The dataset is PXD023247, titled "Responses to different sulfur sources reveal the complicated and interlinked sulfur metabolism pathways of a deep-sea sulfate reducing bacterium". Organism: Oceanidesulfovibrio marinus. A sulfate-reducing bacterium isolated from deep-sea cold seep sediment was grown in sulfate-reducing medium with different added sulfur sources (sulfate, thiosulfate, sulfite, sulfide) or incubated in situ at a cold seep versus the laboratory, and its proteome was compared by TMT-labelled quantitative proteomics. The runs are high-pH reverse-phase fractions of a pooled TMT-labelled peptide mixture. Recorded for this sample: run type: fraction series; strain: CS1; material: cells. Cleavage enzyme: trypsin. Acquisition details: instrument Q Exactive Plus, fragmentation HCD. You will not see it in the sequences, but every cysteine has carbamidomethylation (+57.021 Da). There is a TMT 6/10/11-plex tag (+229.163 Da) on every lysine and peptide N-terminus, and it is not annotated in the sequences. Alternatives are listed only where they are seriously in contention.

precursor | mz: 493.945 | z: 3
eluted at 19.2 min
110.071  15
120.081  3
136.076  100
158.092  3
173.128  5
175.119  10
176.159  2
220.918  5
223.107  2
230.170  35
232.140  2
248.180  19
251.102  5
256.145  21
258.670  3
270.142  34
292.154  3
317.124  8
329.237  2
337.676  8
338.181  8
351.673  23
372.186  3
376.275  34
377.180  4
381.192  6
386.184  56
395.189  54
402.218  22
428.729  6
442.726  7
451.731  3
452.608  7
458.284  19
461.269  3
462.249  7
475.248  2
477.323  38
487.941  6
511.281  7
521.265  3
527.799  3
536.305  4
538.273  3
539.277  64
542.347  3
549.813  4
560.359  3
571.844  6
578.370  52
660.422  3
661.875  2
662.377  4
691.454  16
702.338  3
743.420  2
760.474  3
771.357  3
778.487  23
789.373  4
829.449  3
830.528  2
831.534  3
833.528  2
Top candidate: GDHYSLTTK, confident
Molecular formula: C60[13C]8H108N14[15N]2O20; Calculated monoisotopic mass: 1478.8135 Da; Intensity explained: 75%; Cleavages seen: 7 of 8; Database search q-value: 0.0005; Measured neutral mass: 1478.813 Da
Identified fragments:
  110.071 H immonium
  136.076 Y immonium
  223.107 internal-YS-CO
  230.170 whole tag
  251.102 internal-YS
  270.142 b3^2
  351.673 b4^2
  376.275 y1
  386.184 b5-H2O^2
  395.189 b5^2
  402.218 b2
  442.726 b6-H2O^2
  451.731 b6^2
  477.323 y2
  487.941 prec-H2O^3
  511.281 a3
  521.265 b3-H2O
  539.277 b3
  560.359 y3-H2O
  578.370 y3
  691.454 y4
  702.338 b4
  760.474 y5-H2O
  771.357 b5-H2O
  778.487 y5
  789.373 b5